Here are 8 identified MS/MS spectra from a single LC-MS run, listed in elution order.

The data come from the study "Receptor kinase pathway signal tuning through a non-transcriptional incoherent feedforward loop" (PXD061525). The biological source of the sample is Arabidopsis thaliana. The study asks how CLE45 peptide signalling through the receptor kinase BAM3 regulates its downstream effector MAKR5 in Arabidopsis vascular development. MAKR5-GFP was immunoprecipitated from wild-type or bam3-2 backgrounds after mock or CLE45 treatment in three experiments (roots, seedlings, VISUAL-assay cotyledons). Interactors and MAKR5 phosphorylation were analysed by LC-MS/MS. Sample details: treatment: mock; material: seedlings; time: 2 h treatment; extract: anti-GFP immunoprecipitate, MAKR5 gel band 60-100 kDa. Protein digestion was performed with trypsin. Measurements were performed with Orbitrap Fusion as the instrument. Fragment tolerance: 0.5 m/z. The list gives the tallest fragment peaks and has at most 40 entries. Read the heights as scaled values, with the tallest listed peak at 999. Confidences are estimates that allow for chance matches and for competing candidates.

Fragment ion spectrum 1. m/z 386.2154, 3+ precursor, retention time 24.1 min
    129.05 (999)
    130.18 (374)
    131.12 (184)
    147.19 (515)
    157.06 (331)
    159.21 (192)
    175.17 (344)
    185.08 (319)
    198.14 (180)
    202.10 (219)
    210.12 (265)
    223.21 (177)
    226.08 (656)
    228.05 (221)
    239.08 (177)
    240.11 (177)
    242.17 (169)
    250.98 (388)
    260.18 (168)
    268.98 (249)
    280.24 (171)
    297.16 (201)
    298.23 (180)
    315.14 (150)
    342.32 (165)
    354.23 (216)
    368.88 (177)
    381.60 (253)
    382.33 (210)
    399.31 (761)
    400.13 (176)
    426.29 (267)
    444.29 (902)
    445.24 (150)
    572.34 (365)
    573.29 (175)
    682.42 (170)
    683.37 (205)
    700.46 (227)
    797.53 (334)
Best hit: SNGTPQKPSLK
ID confidence: secure, 99%
Explained peaks:
129.05,y1-H2O
444.29,y4
399.31,y7++
147.19,y1
572.34,y5
797.53,y7
185.08,b2-NH3
426.29,y4-H2O
700.46,y6
202.10,b2
573.29,y5 isotope
682.42,y6-H2O
242.17,y2-H2O or b3-NH3
260.18,y2
445.24,y4 isotope

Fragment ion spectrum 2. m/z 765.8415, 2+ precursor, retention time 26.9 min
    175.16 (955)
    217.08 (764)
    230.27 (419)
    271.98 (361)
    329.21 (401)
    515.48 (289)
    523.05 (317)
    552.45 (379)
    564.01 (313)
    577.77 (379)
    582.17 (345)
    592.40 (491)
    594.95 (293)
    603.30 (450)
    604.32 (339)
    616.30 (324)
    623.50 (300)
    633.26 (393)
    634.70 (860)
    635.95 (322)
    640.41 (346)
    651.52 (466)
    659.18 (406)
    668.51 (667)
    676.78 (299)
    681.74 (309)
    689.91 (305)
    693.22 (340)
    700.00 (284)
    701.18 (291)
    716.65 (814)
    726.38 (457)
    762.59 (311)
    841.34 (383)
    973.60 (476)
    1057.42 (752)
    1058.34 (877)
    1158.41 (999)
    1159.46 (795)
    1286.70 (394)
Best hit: IMQTSEDSSVYDR
ID confidence: secure, 99%
Explained peaks:
1158.41,y10
175.16,y1
1159.46,y10 isotope
217.08,a2
1057.42,y9
726.38,y6
1286.70,y11
841.34,y7
552.45,y4

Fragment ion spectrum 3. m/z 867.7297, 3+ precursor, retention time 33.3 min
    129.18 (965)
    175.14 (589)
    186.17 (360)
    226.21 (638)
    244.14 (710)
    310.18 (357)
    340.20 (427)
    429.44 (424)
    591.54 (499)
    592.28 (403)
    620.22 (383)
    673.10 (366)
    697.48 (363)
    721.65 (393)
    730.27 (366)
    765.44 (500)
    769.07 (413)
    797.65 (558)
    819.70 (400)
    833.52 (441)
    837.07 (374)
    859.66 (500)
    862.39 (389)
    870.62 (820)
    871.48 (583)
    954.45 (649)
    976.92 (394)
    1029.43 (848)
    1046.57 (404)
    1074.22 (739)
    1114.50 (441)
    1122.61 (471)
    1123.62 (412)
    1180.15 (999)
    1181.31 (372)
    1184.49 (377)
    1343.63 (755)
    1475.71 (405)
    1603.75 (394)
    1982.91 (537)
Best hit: DKNVYEIHQMC(+57.02)ETSFQSISER
ID confidence: probable, 90%
Explained peaks:
870.62,y14++
1343.63,y11
244.14,b2
226.21,b2-H2O
175.14,y1
765.44,b12-H2O++
591.54,y5
1122.61,y18++
340.20,b3-H2O
592.28,y10++
862.39,b7
620.22,b5

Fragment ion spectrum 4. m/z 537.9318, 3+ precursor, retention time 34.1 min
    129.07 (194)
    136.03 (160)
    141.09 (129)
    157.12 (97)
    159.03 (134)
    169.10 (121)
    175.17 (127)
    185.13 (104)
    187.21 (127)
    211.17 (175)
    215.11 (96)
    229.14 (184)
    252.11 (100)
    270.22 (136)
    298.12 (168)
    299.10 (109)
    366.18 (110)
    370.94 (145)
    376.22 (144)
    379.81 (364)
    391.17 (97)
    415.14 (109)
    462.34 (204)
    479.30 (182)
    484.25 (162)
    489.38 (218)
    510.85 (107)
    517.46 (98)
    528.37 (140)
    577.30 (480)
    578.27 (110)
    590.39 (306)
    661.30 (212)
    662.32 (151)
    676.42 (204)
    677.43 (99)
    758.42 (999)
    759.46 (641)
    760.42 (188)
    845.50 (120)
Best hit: DLHLPVTC(+57.02)VDASER
ID confidence: secure, 99%
Explained peaks:
758.42,b7-H2O
759.46,b7-H2O isotope
577.30,y5
379.81,b7-H2O++
462.34,y4
676.42,y6
229.14,b2
479.30,b4
211.17,b2-H2O
175.17,y1
578.27,y5 isotope
366.18,b3
677.43,y6 isotope
391.17,y3
157.12,y1-H2O

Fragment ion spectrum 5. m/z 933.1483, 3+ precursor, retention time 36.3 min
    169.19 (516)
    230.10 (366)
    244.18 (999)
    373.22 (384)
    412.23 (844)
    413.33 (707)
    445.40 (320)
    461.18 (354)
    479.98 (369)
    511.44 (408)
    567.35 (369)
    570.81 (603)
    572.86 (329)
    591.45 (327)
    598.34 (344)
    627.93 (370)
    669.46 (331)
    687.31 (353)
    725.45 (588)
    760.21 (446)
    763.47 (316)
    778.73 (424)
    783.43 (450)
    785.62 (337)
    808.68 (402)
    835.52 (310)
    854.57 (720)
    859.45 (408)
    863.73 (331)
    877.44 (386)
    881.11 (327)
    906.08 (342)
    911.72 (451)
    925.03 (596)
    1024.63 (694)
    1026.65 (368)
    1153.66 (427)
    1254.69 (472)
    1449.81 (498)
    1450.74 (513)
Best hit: SLGDVPSSSSASSSVPVTQGIANASVPAPK
ID confidence: probable, 90%
Explained peaks:
244.18,y2
412.23,y4
854.57,y9
1024.63,y11
725.45,y15++
1450.74,y15 isotope
1449.81,y15
783.43,y8
511.44,y5
373.22,b4
230.10,a3
598.34,y6
669.46,y7

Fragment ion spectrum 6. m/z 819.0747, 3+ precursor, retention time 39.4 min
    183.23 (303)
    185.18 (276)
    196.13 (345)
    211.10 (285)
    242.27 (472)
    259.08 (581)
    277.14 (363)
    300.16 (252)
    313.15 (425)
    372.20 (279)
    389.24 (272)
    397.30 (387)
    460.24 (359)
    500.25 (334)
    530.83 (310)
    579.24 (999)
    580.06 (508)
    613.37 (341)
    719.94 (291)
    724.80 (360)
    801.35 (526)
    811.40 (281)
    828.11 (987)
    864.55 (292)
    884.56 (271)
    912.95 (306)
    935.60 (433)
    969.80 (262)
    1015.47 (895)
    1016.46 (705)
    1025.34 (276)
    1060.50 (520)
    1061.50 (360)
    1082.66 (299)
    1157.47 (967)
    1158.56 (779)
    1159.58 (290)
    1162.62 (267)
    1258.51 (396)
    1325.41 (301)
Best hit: EM(+15.99)IQLGLPIADTPPDDDSIKDR
ID confidence: probable, 90%
Explained peaks:
579.24,y10++
828.11,y15++
1157.47,y10
1158.56,y10 isotope
801.35,b7
1060.50,y9
1258.51,y11
277.14,b2
1061.50,y9 isotope
530.83,y9++
912.95,y17++
1082.66,b10
372.20,b3-H2O
884.56,y16++
969.80,y18++

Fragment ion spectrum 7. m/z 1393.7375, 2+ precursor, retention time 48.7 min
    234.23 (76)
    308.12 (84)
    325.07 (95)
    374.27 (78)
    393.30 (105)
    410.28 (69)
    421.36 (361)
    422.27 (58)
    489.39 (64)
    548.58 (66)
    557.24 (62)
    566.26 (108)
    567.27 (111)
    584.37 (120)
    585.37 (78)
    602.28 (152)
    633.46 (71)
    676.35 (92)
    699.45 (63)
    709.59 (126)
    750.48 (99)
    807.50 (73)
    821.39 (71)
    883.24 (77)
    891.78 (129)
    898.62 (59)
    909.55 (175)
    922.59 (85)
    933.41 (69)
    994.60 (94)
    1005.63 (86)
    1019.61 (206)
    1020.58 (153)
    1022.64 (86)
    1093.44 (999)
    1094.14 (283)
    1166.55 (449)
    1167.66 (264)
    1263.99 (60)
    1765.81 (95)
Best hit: ATTTNLPPLLPDSSIVPFTAMQSAVSK
ID confidence: probable, 90%
Explained peaks:
1093.44,y21++
1166.55,y11
1167.66,y11 isotope
909.55,b9
602.28,b6
891.78,b9-H2O
584.37,b6-H2O
750.48,y7
994.60,a10
1022.64,b10
1005.63,b10-NH3
922.59,y9
883.24,y17++
234.23,y2
821.39,y8
489.39,b5
699.45,b7

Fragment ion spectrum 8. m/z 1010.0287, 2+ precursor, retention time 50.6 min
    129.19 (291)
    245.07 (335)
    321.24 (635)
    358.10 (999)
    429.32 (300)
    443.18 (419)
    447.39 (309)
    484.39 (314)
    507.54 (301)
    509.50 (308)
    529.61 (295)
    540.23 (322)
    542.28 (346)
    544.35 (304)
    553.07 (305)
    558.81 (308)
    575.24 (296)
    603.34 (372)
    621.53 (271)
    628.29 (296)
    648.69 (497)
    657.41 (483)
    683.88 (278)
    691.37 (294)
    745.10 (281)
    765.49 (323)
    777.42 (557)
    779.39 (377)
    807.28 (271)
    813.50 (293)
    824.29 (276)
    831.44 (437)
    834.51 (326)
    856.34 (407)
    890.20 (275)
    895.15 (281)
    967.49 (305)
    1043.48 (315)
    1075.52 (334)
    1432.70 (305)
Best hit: LEDLVNFLYFGSLFDVK
ID confidence: probable, 90%
Explained peaks:
358.10,b3
831.44,b7
542.28,a5
1075.52,y9
765.49,y7
691.37,y6-NH3
813.50,b7-H2O
129.19,y1-H2O
621.53,y5